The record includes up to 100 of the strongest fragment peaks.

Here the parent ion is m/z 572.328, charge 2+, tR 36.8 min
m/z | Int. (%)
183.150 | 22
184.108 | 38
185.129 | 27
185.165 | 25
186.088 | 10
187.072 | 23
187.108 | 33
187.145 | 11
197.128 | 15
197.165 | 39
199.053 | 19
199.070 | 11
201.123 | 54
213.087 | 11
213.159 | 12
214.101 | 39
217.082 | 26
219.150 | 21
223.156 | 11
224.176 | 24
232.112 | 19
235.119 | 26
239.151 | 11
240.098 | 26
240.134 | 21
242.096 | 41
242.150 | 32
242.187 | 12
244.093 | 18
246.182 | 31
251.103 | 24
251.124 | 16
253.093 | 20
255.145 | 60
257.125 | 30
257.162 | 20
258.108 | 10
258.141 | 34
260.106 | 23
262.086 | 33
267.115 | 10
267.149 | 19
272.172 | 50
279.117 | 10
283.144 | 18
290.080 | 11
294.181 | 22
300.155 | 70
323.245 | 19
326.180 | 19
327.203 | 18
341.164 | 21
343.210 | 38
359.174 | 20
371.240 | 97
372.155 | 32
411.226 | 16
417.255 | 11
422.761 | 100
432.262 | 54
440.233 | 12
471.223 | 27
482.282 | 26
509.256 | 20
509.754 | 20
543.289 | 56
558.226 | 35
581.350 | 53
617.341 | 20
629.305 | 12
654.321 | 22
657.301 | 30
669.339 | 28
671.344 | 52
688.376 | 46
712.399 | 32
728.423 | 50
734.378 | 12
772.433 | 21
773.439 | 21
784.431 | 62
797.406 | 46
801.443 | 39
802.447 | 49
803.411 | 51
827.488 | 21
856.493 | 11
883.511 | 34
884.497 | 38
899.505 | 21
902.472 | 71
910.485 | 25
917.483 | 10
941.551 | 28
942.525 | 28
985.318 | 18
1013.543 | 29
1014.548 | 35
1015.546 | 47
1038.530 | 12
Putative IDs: {"KLVDAGQWVK": "99%"}
PTMs: none
Calculated mass: 1142.6448 Da
Backbone bonds with an ion: 7 of 9
Protein: Dynein heavy chain (LMXM_28_2880, E9B0B0)
Position in protein: 1754-1763
Protein's organism: Leishmania mexicana
Order not fixed by the main ion series: G6-Q7, V9-K10
Fragment matches:
224.176	b2-H2O
242.187	b2
246.182	y2
323.245	b3-H2O
432.262	y3
543.289	y4-NH3
617.341	y5
671.344	y6-NH3
688.376	y6
712.399	b7
803.411	y7
902.472	y8
1015.546	y9

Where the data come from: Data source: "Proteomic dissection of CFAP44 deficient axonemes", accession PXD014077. The sample derives from Leishmania mexicana MHOM/GT/2001/U1103. Experimental condition: strain: MHOM/GT/2001/U1103 Cas9 T7; material: flagellar skeletons (axonemes) of promastigotes; genotype: parental (Cas9 T7); extract: detergent- and salt-insoluble flagellar skeleton fraction. Enzymatic digestion was performed using trypsin. Run on Q Exactive, fragmented with HCD.